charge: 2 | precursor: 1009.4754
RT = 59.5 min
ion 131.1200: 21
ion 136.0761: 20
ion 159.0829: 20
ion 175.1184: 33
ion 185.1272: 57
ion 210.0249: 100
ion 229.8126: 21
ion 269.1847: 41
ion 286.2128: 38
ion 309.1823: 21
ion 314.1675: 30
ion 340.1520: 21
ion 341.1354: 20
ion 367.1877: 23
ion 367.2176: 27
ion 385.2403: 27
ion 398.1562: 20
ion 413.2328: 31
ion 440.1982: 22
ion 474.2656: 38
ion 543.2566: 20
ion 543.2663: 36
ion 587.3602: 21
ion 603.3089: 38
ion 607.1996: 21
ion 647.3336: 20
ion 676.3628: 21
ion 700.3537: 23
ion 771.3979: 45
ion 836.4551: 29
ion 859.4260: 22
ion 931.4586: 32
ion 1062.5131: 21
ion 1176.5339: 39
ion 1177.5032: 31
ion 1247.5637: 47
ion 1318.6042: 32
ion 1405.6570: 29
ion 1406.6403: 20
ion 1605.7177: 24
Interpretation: LAEVEASAADMAANAEEAVR, probability 99%
Modified residues: none | Precursor error: -3.0 ppm | Explained intensity: 41% | Stretches of unproven order: L1-A2, E5-A6, D10-A12, A13-A15, E17-V19
Peak identities: {"y1": 175.1184, "y4": 474.2656, "y5": 603.3089, "y8": 859.4260, "y11": 1176.5339, "y12": 1247.5637, "y13": 1318.6042, "y14": 1405.6570, "y16": 1605.7177, "b2": 185.1272, "b3": 314.1675, "b4": 413.2328, "b7": 700.3537, "b8": 771.3979}

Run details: The sample is from Chlamydomonas reinhardtii. Nuclei isolated and nuclear proteins extracted (CelLytic PN kit); DTT reduction, iodoacetamide alkylation, trypsin digestion, C18 STAGE-tip desalting; nanoLC (Acquity, BEH130 C18, 85 min gradient) with CaptiveSpray on a Q-TOF maXis 3G, LC-MS/MS. Sample conditions: strain: CC-503 cw92 mt+; material: cells; extract: nuclear proteins; medium: TAP medium; time: 24 h. Proteins were digested with trypsin. Mass spectrometer: maXis.